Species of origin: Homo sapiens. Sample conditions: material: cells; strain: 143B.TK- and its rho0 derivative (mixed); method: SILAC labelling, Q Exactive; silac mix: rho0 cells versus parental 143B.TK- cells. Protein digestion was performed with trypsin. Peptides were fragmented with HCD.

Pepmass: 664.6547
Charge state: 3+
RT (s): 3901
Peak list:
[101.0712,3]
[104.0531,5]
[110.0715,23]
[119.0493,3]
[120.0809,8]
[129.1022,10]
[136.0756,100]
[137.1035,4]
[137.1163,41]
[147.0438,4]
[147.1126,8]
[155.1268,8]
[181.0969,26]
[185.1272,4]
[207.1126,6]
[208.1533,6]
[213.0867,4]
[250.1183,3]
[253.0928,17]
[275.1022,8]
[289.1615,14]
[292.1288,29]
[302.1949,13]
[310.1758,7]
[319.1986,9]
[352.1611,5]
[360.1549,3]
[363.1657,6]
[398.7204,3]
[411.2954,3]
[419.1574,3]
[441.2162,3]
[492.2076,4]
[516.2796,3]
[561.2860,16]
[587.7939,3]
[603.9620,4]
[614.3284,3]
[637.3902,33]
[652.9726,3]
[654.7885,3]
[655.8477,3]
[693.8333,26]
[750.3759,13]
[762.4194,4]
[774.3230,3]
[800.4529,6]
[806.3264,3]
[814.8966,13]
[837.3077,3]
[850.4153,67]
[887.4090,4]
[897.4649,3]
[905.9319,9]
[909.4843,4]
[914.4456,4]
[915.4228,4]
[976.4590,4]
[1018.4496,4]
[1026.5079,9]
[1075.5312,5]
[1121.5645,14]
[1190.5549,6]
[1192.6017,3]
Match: YQAEIPDRLVEGESDNR picked at isotope +1 - 90%
Chemical formula: C83H131N25O32 | Theoretical neutral mass: 1989.9392 Da | Share of listed intensity explained: 45% | Source protein: Metastasis-associated protein MTA2 (MTA2, O94776) | Residues: 153-169 | Order taken from the database: P6-D7, R8-V10, E11-D15, N16-R17
Interpreted peaks:
| m/z | ion |
|---|---|
| 101.0712 | imm(Q) |
| 136.0756 | imm(Y) |
| 213.0867 | internal-PD |
| 275.1022 | b2-NH3 |
| 289.1615 | y2 |
| 292.1288 | b2 |
| 363.1657 | b3 |
| 492.2076 | b4 |
| 587.7939 | y10++ |
| 693.8333 | y12++ |
| 750.3759 | y13++ |
| 806.3264 | y7 |
| 814.8966 | y14++ |
| 850.4153 | y15++ |
| 905.9319 | y16-NH3++ |
| 914.4456 | y16++ |